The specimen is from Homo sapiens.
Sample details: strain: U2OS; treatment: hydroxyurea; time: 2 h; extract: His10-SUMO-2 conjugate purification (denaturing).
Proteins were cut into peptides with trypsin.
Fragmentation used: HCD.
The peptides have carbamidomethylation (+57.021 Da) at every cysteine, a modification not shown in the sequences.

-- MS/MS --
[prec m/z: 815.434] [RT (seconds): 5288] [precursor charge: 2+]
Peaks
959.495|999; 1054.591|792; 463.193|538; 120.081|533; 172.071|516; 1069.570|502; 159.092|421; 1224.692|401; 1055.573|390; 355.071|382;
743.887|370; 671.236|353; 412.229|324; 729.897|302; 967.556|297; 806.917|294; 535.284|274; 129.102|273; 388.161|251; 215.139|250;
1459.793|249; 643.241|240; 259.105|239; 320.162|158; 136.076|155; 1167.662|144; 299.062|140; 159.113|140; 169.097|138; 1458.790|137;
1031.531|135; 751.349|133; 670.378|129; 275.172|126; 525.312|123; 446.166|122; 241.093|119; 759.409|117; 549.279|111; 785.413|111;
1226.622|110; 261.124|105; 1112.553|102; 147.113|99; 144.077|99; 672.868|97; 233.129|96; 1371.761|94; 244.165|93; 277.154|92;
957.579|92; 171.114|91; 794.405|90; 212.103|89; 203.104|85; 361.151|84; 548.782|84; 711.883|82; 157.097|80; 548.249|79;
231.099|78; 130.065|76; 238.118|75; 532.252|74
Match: (+43.01)-QSFGLSSELLLHQK - 99%
Monoisotopic mass: 1628.8522 Da
Intensity explained: 44%
Protein: Zinc finger protein 629 (ZNF629, Q9UEG4)
Protein positions: 721-734
Species: Homo sapiens
Order taken from the database: S7-L10
Ion assignments: 120.081: immonium F, 129.102: y1-H2O, 144.077: a1, 147.113: y1, 171.114: internal GL, 172.071: b1, 241.093: b2-H2O, 259.105: b2, 275.172: y2, 388.161: b3-H2O, 412.229: y3, 446.166: b4-NH3, 463.193: b4, 525.312: y4, 729.897: y13 2+, 806.917: precursor-NH3 2+, 967.556: y8, 1054.591: y9, 1167.662: y10, 1224.692: y11, 1371.761: y12, 1458.790: y13